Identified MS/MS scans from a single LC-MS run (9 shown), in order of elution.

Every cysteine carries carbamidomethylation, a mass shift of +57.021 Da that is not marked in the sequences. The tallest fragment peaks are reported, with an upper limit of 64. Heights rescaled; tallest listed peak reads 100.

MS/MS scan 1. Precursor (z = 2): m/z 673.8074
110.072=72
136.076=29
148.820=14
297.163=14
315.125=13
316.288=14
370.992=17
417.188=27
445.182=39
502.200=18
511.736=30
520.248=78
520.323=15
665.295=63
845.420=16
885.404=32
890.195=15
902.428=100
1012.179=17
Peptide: SGYHGGQIEREN (very likely, 90%)
Annotated peaks: 110.072 H immonium, 136.076 Y immonium, 417.188 a_4, 445.182 b_4, 502.200 b_5, 511.736 y_9-NH3^2, 520.248 y_9^2, 665.295 precursor-NH3^2, 885.404 y_8-NH3, 902.428 y_8

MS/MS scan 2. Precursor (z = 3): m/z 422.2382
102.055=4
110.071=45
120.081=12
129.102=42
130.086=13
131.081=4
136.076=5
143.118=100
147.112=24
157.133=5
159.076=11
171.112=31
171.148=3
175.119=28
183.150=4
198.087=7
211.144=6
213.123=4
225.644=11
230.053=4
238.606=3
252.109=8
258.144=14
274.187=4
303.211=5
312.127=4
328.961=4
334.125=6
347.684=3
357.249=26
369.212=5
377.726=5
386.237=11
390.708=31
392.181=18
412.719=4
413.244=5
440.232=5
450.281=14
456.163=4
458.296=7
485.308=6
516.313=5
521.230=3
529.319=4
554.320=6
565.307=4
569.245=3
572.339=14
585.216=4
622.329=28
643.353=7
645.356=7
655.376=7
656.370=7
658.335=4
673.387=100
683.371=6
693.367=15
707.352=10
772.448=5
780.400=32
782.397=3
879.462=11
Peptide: KSAVVSAGDFKR (near certain, 99%)
Annotated peaks: 120.081 F immonium, 175.119 y_1, 225.644 y_3^2, 258.144 internal SAV, 303.211 y_2, 369.212 b_4-NH3, 386.237 b_4, 390.708 y_7^2, 440.232 y_8^2, 450.281 y_3, 485.308 b_5, 565.307 y_4, 572.339 b_6, 622.329 y_5, 683.371 b_8-NH3, 693.367 y_6, 780.400 y_7, 879.462 y_8

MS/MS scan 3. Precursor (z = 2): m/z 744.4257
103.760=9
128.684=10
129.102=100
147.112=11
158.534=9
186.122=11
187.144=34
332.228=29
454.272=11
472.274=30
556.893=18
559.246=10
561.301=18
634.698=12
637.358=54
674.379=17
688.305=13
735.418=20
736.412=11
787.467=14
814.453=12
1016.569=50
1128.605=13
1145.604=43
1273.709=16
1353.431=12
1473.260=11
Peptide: TLKETQILNDGKK (near certain, 99%)
Annotated peaks: 129.102 y_1-H2O, 147.112 y_1, 186.122 internal GK, 187.144 a_2, 332.228 y_3, 454.272 b_4-H2O, 472.274 b_4, 561.301 y_5, 637.358 y_11^2, 674.379 y_6, 735.418 precursor-H2O^2, 787.467 y_7, 814.453 b_7, 1016.569 y_9, 1128.605 y_10-NH3, 1145.604 y_10, 1273.709 y_11

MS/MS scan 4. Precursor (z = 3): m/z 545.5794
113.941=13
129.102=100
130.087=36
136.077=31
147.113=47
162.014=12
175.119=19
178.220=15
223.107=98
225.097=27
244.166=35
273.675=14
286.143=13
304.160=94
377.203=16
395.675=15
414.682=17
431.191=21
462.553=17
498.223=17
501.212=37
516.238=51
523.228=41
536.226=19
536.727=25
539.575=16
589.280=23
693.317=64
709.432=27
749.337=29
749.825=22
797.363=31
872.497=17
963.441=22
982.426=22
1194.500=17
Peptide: HSTIMDRYDPDER (very likely, 90%)
Annotated peaks: 136.077 Y immonium, 175.119 y_1, 225.097 b_2, 304.160 y_2, 498.223 y_4-H2O, 516.238 y_4, 539.575 precursor-H2O^3, 749.337 y_12^2

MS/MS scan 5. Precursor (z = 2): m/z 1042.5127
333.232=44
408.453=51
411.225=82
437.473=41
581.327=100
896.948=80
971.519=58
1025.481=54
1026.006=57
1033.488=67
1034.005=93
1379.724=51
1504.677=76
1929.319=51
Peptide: YQGGNNAGHTIKFDGITYK (very likely, 90%)
Annotated peaks: 411.225 y_3, 581.327 y_5, 896.948 y_17^2, 971.519 y_8, 1034.005 precursor-NH3^2, 1379.724 y_12

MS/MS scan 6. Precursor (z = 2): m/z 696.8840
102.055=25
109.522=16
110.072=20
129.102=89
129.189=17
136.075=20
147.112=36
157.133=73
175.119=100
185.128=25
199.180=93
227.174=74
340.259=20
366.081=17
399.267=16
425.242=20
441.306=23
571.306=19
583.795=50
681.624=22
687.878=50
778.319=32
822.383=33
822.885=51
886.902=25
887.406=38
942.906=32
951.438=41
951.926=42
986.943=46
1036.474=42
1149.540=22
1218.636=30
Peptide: LIITASGGSFRDR (very likely, 90%)
Annotated peaks: 175.119 y_1, 199.180 a_2, 227.174 b_2, 340.259 b_3, 441.306 b_4, 583.795 y_11^2, 687.878 precursor-H2O^2, 1036.474 y_10-NH3, 1218.636 b_12

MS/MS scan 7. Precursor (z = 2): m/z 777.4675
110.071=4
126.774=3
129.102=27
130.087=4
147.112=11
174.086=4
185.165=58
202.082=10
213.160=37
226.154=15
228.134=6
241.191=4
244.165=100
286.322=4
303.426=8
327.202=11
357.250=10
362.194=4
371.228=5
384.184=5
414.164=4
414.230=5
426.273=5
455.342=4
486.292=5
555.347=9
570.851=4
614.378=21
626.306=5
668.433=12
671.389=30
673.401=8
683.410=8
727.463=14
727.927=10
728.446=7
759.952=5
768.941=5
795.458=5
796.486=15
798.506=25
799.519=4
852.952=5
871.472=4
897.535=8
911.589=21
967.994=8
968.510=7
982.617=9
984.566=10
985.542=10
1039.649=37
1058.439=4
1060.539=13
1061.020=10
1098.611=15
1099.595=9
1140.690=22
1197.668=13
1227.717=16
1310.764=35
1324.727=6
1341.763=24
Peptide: VLNSTGALALKEIPK (near certain, 99%)
Annotated peaks: 129.102 y_1-H2O, 130.087 y_1-NH3, 147.112 y_1, 174.086 internal NS-CO, 185.165 a_2, 202.082 internal NS, 213.160 b_2, 226.154 y_2-H2O, 228.134 internal LN, 244.165 y_2, 327.202 b_3, 357.250 y_3, 371.228 internal LKE, 414.230 b_4, 486.292 y_4, 570.851 y_11^2, 614.378 y_5, 626.306 b_7-NH3, 671.389 y_13^2, 727.463 y_6, 727.927 y_14^2, 768.941 precursor-NH3^2, 798.506 y_7, 911.589 y_8, 982.617 y_9, 1039.649 y_10, 1140.690 y_11, 1197.668 b_12, 1227.717 y_12, 1310.764 b_13, 1324.727 y_13-NH3, 1341.763 y_13

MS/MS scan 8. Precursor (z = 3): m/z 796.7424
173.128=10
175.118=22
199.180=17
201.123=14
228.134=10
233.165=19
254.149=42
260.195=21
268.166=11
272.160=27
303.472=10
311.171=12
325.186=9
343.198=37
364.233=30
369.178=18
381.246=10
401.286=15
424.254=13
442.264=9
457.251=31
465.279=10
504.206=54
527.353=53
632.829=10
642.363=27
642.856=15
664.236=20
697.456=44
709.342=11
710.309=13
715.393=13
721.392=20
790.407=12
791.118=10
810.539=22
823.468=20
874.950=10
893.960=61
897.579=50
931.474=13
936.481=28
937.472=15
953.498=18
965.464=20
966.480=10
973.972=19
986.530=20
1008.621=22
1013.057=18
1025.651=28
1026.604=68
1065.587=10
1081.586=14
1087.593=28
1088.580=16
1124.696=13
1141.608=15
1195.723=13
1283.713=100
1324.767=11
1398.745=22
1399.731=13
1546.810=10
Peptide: ASIAVCPGSFDPVTYGHLDIIR (near certain, 99%)
Annotated peaks: 175.118 y_1, 254.149 b_3-H2O, 272.160 b_3, 325.186 b_4-H2O, 343.198 b_4, 401.286 y_3, 424.254 b_5-H2O, 442.264 b_5, 504.206 internal PGSFD, 642.363 y_11^2, 823.468 y_7, 893.960 y_16^2, 965.464 y_17-NH3^2, 973.972 y_17^2, 986.530 y_8, 1087.593 y_9, 1283.713 y_11, 1398.745 y_12
Further peaks fit a co-eluting peptide: IIHTQDDLKEAVQSLGLPAVLK (3+), giving 260.195 y_2, 364.233 b_3, 465.279 b_4, 527.353 y_5, 697.456 y_7, 810.539 y_8, 897.579 y_9, 936.481 b_8, 1124.696 y_11

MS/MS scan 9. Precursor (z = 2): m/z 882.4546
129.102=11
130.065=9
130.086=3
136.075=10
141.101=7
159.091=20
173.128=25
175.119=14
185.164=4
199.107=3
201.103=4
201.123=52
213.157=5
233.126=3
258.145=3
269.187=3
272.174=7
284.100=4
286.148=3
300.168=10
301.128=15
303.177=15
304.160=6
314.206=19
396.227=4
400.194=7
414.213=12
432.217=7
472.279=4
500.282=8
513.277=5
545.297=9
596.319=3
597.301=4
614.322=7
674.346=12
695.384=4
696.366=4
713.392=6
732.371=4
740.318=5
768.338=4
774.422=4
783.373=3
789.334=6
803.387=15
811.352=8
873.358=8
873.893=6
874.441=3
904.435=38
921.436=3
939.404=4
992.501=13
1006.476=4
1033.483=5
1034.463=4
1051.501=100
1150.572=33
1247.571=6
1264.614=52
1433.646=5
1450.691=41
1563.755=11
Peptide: TVIWNVFTEELEQR (near certain, 99%)
Annotated peaks: 159.091 W immonium, 173.128 a_2, 175.119 y_1, 185.164 internal VI-CO, 201.123 b_2, 213.157 internal VI, 272.174 internal IW-CO, 286.148 y_2-NH3, 300.168 internal IW, 301.128 internal WN, 303.177 y_2, 314.206 b_3, 400.194 internal WNV, 414.213 y_3-H2O, 432.217 y_3, 500.282 b_4, 513.277 internal VIWN, 545.297 y_4, 596.319 b_5-H2O, 597.301 b_5-NH3, 614.322 b_5, 674.346 y_5, 695.384 b_6-H2O, 696.366 b_6-NH3, 713.392 b_6, 803.387 y_6, 904.435 y_7, 1033.483 y_8-H2O, 1034.463 y_8-NH3, 1051.501 y_8, 1150.572 y_9, 1247.571 y_10-NH3, 1264.614 y_10, 1450.691 y_11

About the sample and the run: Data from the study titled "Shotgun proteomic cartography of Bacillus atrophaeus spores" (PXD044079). This sample is of Bacillus atrophaeus ATCC 9372 origin. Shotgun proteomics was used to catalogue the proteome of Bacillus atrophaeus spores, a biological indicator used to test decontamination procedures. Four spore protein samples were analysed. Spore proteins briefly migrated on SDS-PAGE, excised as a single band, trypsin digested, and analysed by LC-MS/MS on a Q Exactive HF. Conditions of this sample: strain: ATCC 9372; material: spores; extract: SDS-PAGE single band, trypsin digest. Proteins were digested with trypsin. Which instrument? Q Exactive HF.